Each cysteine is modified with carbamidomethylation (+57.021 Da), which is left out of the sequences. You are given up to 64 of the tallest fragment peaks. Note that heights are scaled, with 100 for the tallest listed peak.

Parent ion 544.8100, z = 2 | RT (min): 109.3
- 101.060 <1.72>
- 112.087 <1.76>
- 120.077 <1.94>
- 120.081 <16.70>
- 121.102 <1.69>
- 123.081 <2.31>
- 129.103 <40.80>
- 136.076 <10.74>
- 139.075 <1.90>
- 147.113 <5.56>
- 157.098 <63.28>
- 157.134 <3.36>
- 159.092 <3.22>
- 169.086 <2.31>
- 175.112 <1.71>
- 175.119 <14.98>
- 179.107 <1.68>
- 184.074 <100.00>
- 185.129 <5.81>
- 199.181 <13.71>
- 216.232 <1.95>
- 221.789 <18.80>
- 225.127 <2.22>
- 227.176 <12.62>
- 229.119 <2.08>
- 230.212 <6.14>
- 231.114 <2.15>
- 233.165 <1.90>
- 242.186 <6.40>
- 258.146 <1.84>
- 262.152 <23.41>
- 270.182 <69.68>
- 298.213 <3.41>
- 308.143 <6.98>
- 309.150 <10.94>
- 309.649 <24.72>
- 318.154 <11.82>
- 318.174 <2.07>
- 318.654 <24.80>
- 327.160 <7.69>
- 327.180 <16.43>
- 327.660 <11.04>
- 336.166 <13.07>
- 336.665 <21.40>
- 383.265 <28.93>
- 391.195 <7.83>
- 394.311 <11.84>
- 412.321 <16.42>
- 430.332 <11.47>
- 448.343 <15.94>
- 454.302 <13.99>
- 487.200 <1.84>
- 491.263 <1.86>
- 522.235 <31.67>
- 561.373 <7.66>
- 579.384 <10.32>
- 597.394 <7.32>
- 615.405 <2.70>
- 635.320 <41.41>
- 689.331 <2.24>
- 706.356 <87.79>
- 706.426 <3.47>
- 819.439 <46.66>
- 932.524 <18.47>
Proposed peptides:
- [Carbamyl]-LLLAIMESR	more likely than not, 70%
- [Carbamyl]-LLLALMESR	less likely, 25%
Ions assigned (top candidate):
112.09,immonium R-NH3
129.10,a1
157.10,b1
157.13,int(LA-CO)
175.12,y1
185.13,int(LA)
199.18,int(LL-CO)
227.18,int(LL)
242.19,a2
262.15,y2
270.18,b2
298.21,int(LLA)
309.65,y5-NH3++
383.27,b3
391.20,y3
454.30,b4
522.24,y4
635.32,y5
689.33,y6-NH3
706.36,y6
819.44,y7
932.52,y8

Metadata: The sample material stems from Homo sapiens. Sample conditions: material: bladder tissue; method: LC-MS/MS, Q Exactive HF. The protease used was trypsin. MS/MS fragmentation: HCD.